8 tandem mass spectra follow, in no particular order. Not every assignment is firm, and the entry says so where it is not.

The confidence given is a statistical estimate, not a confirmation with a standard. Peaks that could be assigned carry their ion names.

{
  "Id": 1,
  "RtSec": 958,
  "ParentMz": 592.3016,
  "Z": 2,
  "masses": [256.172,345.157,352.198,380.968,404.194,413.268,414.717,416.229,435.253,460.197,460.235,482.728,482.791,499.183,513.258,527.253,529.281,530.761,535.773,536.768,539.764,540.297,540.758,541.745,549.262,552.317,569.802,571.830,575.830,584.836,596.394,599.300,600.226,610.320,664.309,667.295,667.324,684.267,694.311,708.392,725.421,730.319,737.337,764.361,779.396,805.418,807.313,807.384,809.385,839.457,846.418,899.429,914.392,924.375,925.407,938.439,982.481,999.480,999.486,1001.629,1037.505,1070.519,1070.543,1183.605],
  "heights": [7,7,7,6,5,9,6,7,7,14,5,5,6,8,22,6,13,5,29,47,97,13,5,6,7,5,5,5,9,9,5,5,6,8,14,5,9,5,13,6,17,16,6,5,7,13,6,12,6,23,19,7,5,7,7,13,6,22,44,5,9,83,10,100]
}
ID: not identified

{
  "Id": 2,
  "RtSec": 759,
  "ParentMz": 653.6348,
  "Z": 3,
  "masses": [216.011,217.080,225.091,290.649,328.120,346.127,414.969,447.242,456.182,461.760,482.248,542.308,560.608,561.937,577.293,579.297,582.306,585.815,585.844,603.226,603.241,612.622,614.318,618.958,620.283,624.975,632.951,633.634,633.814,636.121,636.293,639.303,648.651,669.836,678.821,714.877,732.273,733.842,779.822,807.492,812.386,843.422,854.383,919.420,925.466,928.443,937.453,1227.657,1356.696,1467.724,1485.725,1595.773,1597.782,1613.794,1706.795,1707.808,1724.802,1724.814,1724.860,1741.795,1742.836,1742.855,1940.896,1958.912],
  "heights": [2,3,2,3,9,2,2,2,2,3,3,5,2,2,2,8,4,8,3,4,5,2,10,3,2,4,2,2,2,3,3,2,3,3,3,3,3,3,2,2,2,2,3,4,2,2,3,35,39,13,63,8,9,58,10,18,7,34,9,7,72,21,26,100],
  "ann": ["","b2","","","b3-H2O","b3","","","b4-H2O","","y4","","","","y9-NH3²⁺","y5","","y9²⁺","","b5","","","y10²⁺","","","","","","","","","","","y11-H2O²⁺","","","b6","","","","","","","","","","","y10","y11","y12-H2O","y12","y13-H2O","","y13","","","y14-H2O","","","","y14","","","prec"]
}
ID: SEEQEEGSYRK[+57.0215]PSYGR (prob. 35%); something else (prob. 65%)

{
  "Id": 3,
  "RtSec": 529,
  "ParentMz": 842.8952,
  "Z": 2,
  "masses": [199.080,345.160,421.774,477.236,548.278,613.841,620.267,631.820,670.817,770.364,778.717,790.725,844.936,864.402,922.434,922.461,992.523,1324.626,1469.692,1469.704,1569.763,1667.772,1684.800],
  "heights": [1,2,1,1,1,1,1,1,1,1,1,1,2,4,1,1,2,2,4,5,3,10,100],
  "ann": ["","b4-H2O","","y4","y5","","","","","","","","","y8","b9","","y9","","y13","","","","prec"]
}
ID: GGTFSNEKTNTADQSK (prob. 90%)
Error: +3.5 ppm
Peptide ends: one end was not made by the enzyme
Residues whose order the peaks leave open: G1-T3, F4-E7, N10-T11, D13-K16

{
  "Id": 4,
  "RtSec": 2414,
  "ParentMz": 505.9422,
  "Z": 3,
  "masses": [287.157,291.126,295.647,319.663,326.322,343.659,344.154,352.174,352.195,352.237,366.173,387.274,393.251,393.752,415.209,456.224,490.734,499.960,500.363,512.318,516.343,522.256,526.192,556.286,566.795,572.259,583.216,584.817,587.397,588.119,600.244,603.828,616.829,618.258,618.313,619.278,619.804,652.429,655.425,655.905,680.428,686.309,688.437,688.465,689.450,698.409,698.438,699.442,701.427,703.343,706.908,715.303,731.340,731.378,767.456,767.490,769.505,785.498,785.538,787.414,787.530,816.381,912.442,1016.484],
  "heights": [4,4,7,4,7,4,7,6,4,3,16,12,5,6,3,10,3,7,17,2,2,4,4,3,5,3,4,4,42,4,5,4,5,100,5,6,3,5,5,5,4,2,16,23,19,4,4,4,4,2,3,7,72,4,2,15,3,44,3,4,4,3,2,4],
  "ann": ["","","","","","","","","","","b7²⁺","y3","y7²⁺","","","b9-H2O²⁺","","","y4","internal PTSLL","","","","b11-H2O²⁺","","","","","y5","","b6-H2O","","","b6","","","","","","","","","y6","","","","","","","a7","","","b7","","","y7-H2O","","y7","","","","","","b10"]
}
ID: GSRDSDLPTSLLVR (prob. 90%)
Error: -0.3 ppm
Peptide ends: one end was not made by the enzyme
Residues whose order the peaks leave open: G1-D6, L12-R14

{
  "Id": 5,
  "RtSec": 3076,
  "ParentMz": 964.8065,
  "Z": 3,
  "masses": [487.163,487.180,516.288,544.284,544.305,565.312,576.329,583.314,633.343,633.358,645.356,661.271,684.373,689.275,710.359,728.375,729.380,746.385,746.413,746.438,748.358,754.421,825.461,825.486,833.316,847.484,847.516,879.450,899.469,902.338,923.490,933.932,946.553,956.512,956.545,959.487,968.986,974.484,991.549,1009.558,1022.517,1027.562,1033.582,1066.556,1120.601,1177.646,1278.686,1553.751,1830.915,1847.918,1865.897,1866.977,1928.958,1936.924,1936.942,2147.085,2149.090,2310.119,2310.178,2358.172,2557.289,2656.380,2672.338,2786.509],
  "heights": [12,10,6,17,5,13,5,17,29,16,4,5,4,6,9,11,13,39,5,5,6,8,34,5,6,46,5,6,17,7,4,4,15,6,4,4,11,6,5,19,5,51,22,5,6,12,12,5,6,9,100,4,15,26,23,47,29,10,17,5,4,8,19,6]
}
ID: unidentified

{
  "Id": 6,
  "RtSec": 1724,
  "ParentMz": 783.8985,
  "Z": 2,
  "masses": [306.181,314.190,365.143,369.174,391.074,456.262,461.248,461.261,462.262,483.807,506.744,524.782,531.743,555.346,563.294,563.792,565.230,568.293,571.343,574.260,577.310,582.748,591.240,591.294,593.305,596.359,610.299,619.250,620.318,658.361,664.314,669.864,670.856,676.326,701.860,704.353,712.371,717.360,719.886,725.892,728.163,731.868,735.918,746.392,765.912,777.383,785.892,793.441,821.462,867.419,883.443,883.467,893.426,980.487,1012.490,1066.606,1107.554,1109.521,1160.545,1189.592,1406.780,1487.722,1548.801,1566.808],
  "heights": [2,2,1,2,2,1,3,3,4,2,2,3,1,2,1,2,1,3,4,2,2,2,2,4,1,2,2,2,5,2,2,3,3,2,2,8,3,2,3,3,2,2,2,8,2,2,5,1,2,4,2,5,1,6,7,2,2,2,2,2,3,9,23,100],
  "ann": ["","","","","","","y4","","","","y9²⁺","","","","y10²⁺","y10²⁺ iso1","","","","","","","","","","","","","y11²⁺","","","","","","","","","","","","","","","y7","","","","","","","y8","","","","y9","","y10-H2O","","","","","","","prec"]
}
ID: EVVNLEHGIDQTGR (prob. 75%); something else (prob. 25%)

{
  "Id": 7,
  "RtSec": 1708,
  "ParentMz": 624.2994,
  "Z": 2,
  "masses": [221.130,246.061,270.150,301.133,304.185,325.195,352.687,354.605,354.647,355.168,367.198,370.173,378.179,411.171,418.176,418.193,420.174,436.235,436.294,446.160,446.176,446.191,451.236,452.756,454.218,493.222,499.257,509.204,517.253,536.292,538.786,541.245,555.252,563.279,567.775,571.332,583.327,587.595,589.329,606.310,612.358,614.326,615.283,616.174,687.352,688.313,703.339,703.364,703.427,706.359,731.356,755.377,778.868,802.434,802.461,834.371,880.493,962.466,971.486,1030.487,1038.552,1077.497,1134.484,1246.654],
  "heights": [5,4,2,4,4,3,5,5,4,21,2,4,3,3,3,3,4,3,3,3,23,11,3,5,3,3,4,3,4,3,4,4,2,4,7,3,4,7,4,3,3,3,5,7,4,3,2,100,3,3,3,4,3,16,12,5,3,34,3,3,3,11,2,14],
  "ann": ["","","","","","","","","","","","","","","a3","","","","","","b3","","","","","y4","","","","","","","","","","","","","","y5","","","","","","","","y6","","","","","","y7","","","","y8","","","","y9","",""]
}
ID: [+57.0215]-IDC[+57.0215]VPLC[+57.0215]GTR (prob. 75%); something else (prob. 25%)

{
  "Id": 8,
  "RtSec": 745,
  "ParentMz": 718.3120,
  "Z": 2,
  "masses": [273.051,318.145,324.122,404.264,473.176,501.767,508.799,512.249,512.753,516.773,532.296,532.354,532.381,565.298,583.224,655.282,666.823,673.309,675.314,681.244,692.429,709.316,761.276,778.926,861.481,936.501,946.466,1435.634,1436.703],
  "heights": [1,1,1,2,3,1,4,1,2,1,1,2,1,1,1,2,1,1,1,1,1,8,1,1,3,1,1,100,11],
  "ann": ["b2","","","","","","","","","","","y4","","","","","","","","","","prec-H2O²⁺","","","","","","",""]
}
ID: C[+39.9949]EDINEC[+57.0215]KEKK (prob. 40%); something else (prob. 60%)

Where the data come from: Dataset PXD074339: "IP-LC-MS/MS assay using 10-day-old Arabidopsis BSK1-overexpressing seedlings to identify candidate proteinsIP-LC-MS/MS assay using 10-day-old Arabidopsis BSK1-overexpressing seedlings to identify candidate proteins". The sample comes from Arabidopsis thaliana. The study seeks proteins that interact with the kinase BSK1 in Arabidopsis. Digested with trypsin. MS2 spectra: CID, acquired on timsTOF Pro.